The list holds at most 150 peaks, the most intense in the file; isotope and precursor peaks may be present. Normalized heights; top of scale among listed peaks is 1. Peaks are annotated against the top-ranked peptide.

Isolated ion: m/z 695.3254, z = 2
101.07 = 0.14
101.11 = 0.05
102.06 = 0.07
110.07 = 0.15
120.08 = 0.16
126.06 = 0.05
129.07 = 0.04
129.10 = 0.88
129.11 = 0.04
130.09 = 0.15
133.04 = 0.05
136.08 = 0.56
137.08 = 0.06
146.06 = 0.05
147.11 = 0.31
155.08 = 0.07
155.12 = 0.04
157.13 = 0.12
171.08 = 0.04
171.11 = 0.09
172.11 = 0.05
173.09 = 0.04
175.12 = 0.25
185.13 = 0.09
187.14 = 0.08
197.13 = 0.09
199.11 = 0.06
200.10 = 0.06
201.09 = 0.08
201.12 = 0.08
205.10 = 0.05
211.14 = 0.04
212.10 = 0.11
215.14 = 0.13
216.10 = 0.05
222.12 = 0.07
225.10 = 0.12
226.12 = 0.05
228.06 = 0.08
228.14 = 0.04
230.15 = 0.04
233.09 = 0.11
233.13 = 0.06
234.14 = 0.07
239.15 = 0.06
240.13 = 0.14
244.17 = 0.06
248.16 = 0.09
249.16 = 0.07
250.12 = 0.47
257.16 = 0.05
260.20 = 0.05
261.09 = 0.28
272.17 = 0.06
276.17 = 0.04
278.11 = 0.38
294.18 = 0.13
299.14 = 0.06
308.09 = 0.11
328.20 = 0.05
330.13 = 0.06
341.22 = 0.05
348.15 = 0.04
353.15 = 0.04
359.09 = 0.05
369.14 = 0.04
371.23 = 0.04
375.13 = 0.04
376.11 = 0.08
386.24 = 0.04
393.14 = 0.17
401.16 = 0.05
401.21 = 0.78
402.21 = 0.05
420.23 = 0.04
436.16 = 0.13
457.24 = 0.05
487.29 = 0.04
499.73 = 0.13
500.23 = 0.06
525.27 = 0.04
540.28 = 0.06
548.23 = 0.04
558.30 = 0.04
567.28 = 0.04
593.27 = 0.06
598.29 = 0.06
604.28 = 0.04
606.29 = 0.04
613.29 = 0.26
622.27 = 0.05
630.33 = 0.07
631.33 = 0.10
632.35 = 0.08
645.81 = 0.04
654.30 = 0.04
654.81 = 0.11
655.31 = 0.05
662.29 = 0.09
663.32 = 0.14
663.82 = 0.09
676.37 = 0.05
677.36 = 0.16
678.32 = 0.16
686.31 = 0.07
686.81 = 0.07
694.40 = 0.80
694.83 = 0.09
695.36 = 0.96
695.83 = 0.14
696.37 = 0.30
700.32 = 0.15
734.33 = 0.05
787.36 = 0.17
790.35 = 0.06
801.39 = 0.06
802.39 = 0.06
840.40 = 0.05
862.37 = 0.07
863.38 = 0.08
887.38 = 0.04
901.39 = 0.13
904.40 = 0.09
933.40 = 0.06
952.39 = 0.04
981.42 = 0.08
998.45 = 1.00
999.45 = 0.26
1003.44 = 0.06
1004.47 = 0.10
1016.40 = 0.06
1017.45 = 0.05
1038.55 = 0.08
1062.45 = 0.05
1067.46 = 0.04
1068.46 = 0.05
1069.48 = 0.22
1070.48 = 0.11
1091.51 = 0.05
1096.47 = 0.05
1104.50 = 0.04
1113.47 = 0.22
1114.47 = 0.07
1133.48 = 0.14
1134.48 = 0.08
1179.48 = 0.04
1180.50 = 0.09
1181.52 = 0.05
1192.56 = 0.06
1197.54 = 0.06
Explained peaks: 147.11 y1, 294.18 y2, 457.24 y3, 604.28 y4, 862.37 y6, 1062.45 y8, 1133.48 y9, 257.16 b2, 328.20 b3, 933.40 b8, 1096.47 b9, 622.27 b10^2+, 129.10 y1-H2O, 130.09 y1-NH3, 276.17 y2-H2O, 540.28 y4-CH4SO, 1069.48 y9-CH4SO, 1197.54 y10-CH4SO, 239.15 b2-H2O, 240.13 b2-NH3, 101.11 a1, 1068.46 a9, 686.31 prec-H2O^2+, 686.81 prec-NH3^2+, 101.07 immonium Q, 102.06 immonium E, 120.08 immonium F, 136.08 immonium Y, 137.08 immonium Y 13C, 1070.48 y9-CH4SO 13C, 1134.48 y9 13C
Proposed peptide: KQAAEEEM[+15.9949]YFK
Estimated confidence: 90%
Mods: oxidation on M8; Molecular formula: C61H92N14O21S; Calculated mass: 1388.6282 Da; Precursor mass error: +5.8 ppm; Matched intensity: 23%; From protein: ATPase inhibitor B, mitochondrial (atp5if1b, Q1LYB6); Taxon: Danio rerio
Apparently also in the isolation window: NYDPNSSPDPER, 2+, precursor 695.80. Ions: 175.12 y1, 278.11 b2, 393.14 b3, 401.21 y3, 613.29 y5, 700.32 y6, 787.36 y7, 998.45 y9, 1113.47 y10

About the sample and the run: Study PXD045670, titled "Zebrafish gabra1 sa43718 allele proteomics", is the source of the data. Species: Danio rerio. Conditions of this sample: material: whole brain homogenate. The enzyme used for digestion was trypsin. Spectrometer: Q Exactive.